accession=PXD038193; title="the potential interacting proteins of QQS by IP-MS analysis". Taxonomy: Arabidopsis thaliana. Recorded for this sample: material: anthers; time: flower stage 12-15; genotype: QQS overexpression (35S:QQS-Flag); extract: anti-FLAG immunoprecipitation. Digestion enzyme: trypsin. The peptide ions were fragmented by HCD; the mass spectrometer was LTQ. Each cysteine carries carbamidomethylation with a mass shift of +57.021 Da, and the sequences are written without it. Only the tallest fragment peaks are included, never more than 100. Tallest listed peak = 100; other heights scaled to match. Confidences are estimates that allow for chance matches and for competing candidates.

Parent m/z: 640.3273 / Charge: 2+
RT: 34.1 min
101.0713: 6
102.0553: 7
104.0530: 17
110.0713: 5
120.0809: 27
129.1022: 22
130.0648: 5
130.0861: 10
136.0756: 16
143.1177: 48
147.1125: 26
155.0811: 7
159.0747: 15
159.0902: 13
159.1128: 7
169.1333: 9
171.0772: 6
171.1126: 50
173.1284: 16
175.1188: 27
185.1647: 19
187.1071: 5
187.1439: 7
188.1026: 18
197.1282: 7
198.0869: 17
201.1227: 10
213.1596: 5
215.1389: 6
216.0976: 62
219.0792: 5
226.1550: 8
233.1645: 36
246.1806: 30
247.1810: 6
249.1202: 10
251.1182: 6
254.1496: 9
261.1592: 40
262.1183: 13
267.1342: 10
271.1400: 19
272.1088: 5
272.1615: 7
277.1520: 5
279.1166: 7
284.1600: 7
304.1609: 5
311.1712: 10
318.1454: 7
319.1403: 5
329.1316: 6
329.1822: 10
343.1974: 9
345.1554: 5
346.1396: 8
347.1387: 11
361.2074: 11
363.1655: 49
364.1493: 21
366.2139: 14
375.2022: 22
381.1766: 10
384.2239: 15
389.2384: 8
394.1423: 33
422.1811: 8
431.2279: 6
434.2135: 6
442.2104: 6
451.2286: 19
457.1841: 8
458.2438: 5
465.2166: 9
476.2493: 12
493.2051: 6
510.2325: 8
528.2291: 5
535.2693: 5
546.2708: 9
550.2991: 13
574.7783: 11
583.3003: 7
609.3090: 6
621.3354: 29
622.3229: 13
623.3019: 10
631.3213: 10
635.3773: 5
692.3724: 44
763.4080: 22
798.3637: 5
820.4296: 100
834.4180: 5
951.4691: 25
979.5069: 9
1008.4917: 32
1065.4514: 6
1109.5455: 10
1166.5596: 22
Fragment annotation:
102.0553: imm E
104.0530: imm M
120.0809: imm F
143.1177: a2
171.1126: b2
175.1188: y1
198.0869: internal GTG-H2O
216.0976: internal GTG
254.1496: b3-H2O
271.1400: internal GAAA
272.1615: b3
304.1609: y2
311.1712: b4-H2O
329.1822: b4
347.1387: internal GTGM
442.2104: b5-H2O
451.2286: y3
546.2708: y11-H2O++
550.2991: y4
574.7783: y12-H2O++
621.3354: y5
631.3213: prec-H2O++
692.3724: y6
763.4080: y7
820.4296: y8
951.4691: y9
1008.4917: y10
1109.5455: y11
1166.5596: y12
Match: IGTGMGAAAVFER
Confidence: 99%
Elemental formula: C55H90N16O17S | Calculated monoisotopic mass: 1278.6391 Da | Precursor mass error: +0.8 ppm | Explained intensity: 46% | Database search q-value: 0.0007 | Residues whose order the peaks leave open: none